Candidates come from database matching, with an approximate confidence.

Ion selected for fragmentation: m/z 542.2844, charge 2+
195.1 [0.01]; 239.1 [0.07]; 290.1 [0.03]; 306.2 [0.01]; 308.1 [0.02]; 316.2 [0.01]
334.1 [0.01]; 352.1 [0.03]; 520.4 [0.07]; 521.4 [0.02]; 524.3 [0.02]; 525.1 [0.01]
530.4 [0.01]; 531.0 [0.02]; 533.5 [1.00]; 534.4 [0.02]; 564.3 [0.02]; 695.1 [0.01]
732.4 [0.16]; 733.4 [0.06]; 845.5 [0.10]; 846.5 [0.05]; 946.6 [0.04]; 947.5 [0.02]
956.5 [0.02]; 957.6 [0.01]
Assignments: 533.5 is precursor-H2O++; 732.4 is y6; 845.5 is y7; 239.1 is b2; 520.4 is y4; 733.4 is y6 13C; 846.5 is y7 13C; 946.6 is y8; 352.1 is b3; 947.5 is y8 13C; 564.3 is b5; 521.4 is y4 13C; 306.2 is y2
Proposed sequence: HTIPDTIMR
Reliability: confident, 99%
Lower-ranked matches: none found
Calculated mass: 1082.5543 Da | Precursor error: -0.0 ppm | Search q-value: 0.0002 | Measured neutral mass: 1082.554 Da | Order not shown by the fragments: P4-D5, T6-I7, M8-R9

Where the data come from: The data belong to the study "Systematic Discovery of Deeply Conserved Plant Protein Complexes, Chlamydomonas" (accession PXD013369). The origin of the sample is Chlamydomonas reinhardtii. Sample conditions: run type: fraction series; strain: UTEX 2337 (cell wall-less); material: whole cells; extract: nuclear extract (CelLytic PN kit); method: size exclusion fractionation (BioSep-SEC-s4000), Orbitrap Fusion; fraction: 27. Proteolysis: trypsin. Fragment m/z values are accurate only to about 0.5.